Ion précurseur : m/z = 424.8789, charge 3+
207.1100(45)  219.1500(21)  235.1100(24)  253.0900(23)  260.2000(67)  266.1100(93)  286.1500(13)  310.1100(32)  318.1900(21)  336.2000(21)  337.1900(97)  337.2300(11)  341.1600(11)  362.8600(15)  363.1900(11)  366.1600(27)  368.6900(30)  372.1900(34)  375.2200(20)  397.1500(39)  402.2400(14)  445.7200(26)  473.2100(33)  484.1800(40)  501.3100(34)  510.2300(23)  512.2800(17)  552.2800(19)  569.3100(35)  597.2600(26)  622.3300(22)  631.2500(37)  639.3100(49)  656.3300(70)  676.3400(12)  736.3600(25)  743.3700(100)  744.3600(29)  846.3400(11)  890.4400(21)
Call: EGPVFSSGHDLK
Confidence: confident
PTMs: none; Chemical formula: C56H85N15O19; Backbone bonds with an ion: 8 of 11; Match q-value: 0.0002; Protein's organism: Rattus norvegicus; Observed mass: 1271.615 Da; Order not shown by the fragments: E1-G2, P3-V4, L11-K12
Matched peaks: [(260.2000, "y2"), (375.2200, "y3"), (512.2800, "y4"), (569.3100, "y5"), (656.3300, "y6"), (743.3700, "y7"), (372.1900, "y7^2+"), (890.4400, "y8"), (445.7200, "y8^2+"), (362.8600, "y10^3+"), (552.2800, "y5-NH3"), (639.3100, "y6-NH3"), (266.1100, "b3-H2O"), (235.1100, "int(FS)"), (397.1500, "int(SGHD)")]

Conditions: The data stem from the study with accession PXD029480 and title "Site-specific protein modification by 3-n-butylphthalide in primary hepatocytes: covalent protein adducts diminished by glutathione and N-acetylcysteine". organism=Rattus norvegicus. The study compares the hepatotoxicity of 3-n-butylphthalide and its major metabolites in primary human and rat hepatocytes, and maps covalent protein adducts formed by the reactive metabolite 3-OH-NBP. It also tests whether glutathione or N-acetylcysteine reduces these adducts. The single deposited run appears to be a control sample from rat hepatocytes. Enzyme used for proteolysis: trypsin. Recorded on Q Exactive HF-X.